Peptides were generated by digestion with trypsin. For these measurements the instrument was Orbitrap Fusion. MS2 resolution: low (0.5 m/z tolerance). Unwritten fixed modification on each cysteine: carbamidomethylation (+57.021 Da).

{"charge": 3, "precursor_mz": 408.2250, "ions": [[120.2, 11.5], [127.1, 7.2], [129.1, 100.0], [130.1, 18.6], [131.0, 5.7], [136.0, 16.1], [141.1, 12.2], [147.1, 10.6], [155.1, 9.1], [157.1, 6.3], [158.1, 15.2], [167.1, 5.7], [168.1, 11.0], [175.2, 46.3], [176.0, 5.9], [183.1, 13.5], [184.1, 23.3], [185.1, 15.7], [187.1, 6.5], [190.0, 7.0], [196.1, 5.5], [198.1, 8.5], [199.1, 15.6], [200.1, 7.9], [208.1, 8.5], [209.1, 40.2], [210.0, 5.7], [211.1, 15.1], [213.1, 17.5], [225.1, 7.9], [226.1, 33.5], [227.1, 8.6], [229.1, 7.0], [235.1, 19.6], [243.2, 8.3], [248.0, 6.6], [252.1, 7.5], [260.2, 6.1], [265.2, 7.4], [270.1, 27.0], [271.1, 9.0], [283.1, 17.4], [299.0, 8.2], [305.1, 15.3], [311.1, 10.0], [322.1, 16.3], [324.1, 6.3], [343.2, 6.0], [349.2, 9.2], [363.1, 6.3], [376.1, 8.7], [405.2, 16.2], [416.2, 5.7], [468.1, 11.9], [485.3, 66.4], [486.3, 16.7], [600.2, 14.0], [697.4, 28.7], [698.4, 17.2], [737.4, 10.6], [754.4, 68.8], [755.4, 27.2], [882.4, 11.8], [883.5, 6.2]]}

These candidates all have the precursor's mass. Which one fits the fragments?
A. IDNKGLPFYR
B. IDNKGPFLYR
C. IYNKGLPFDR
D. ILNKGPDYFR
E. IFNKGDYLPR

D, namely ILNKGPDYFR.

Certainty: 0.99
Identified fragments: {"immonium F": 120.2, "immonium Y": 136.0, "y1-H2O": 157.1, "y1-NH3": 158.1, "y1": 175.2, "a2": 199.1, "b2-H2O": 209.1, "b4^2": 235.1, "y3^2": 243.2, "y2-NH3": 305.1, "y2": 322.1, "y5^2": 349.2, "y3": 485.3, "y3 iso1": 486.3, "y4": 600.2, "y5": 697.4, "y6": 754.4, "y6 iso1": 755.4, "y7": 882.4}